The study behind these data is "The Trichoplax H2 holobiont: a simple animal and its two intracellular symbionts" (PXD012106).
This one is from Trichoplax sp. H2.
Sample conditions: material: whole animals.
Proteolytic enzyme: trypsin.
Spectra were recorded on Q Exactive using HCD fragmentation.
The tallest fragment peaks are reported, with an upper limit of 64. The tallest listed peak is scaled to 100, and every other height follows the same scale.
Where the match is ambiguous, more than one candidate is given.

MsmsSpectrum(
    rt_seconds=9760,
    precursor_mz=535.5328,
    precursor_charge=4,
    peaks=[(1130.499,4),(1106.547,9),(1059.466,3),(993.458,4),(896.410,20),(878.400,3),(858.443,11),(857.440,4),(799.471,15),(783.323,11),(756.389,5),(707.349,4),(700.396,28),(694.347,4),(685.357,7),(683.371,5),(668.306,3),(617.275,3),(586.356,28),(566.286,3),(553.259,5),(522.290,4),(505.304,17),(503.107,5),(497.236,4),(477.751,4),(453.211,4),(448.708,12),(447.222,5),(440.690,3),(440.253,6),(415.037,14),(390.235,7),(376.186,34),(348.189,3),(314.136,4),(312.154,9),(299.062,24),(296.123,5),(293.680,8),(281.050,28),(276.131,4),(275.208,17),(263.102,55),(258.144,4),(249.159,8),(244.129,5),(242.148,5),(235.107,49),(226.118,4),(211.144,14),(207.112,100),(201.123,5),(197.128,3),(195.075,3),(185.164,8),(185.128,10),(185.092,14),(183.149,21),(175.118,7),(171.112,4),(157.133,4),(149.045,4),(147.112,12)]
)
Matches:
  AYIDSHIQSDPLVNPVDKK (prob. 99%)
Molecular formula: C95H151N25O31
Calculated mass: 2138.1008 Da
Precursor mass error: +0.6 ppm
Explained intensity: 42%
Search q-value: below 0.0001
Protein match: Guanine nucleotide-binding protein subunit gamma (TRIADDRAFT_37130, B3RMM7)
Stretches of unproven order: A1-Y2, D4-D10, P11-L12, P15-V16
Interpreted peaks:
m/z 147.112: y1
m/z 207.112: a2
m/z 235.107: b2
m/z 275.208: y2
m/z 293.680: y5++
m/z 312.154: int. PVD
m/z 348.189: b3
m/z 390.235: y3
m/z 453.211: int. IDSH
m/z 505.304: y9++
m/z 586.356: y5
m/z 683.371: y6-NH3
m/z 700.396: y6
m/z 799.471: y7
m/z 1130.499: b10